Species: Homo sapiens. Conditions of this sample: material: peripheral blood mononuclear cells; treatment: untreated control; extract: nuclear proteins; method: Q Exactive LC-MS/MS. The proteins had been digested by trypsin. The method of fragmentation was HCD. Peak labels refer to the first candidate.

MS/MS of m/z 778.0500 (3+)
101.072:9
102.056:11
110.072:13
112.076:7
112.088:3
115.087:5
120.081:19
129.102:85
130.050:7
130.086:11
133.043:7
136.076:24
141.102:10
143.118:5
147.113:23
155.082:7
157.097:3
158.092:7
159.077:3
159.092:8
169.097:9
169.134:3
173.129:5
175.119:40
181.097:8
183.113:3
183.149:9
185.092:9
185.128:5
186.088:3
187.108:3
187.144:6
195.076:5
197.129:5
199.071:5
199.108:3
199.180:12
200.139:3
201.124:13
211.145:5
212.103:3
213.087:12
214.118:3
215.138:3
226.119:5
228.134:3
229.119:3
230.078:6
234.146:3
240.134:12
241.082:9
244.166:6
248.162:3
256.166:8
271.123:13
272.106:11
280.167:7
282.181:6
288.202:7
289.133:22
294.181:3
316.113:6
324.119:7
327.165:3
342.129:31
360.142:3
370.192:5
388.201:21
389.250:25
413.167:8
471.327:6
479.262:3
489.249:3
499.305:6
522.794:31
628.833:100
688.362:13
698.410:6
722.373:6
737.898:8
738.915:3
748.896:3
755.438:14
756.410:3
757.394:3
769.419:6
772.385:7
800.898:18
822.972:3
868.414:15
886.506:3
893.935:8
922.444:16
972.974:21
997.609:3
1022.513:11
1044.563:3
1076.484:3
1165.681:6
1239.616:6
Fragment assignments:
628.833  y11^2
175.119  y1
522.794  y9^2
389.250  y3
289.133  b2
972.974  y18^2
388.201  b3
800.898  y15^2
922.444  y17^2
688.362  y6
201.124  VT internal
271.123  b2-H2O
213.087  DP internal
272.106  b2-NH3
1022.513  y19^2
185.092  PS internal
159.092  imm. W
893.935  y16^2
158.092  y1-NH3
133.043  a1
288.202  y2
772.385  y14^2
187.144  TL-CO internal
173.129  VT-CO internal
197.129  TL-H2O internal
370.192  b3-H2O
215.138  TL internal
157.097  PS-CO internal
112.088  imm. R-NH3
1076.484  b10
183.113  VT-H2O internal
159.077  TG internal
489.249  b4
Match: C(cam)KVTGWGATDPDSLRPSDTLR
Match confidence: confident
PTMs: carbamidomethylation on C1
Chemical formula: C98H158N30O34S
Monoisotopic mass: 2331.1277 Da
Mass error: +0.2 ppm
Matched intensity: 46%
Protein match: Granzyme K (GZMK, P49863)
Residues: 149-169
Measured neutral mass: 2331.128 Da